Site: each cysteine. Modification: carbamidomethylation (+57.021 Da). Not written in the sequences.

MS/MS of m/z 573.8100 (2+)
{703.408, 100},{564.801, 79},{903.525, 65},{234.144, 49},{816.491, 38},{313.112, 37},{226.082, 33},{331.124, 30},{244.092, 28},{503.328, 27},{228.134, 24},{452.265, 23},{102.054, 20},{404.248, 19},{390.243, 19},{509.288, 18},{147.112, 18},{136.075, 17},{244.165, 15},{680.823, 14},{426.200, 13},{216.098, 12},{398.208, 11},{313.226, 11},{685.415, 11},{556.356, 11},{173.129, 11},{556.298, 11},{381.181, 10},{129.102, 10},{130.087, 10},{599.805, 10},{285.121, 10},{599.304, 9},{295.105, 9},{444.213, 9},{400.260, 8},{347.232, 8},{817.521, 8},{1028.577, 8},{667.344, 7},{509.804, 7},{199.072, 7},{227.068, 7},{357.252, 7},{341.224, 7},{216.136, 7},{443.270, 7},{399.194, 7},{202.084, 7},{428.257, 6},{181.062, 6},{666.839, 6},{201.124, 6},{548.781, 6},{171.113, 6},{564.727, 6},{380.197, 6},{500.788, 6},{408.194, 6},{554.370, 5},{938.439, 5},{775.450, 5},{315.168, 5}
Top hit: ENSLEAIRSK
Match probability: 0.99
Mods: none | Chemical formula: C47H83N15O18 | Theoretical neutral mass: 1145.6041 Da | Precursor error: +1.2 ppm | Explained intensity: 68% | Bond coverage: 8 of 9 | Protein's organism: Homo sapiens | Neutral mass: 1145.605 Da | Stretches of unproven order: E5-A6
Marked peaks: 147.11 [y1+]; 234.14 [y2+]; 390.24 [y3+]; 503.33 [y4+]; 703.41 [y6+]; 816.49 [y7+]; 903.53 [y8+]; 452.27 [y8++]; 509.29 [y9++]; 244.09 [b2+]; 331.12 [b3+]; 444.21 [b4+]; 129.10 [y1-H2O+]; 130.09 [y1-NH3+]; 216.14 [y2-H2O+]; 556.36 [y5-H2O+]; 226.08 [b2-H2O+]; 227.07 [b2-NH3+]; 313.11 [b3-H2O+]; 426.20 [b4-H2O+]; 102.05 [a1+]; 216.10 [a2+]; 564.80 [prec-H2O++]; 173.13 [internal SL-CO]; 201.12 [internal SL]; 202.08 [internal NS]; 315.17 [internal NSL]

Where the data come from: The sample was prepared from Homo sapiens. Digest: trypsin. The technique used to fragment the peptides was HCD.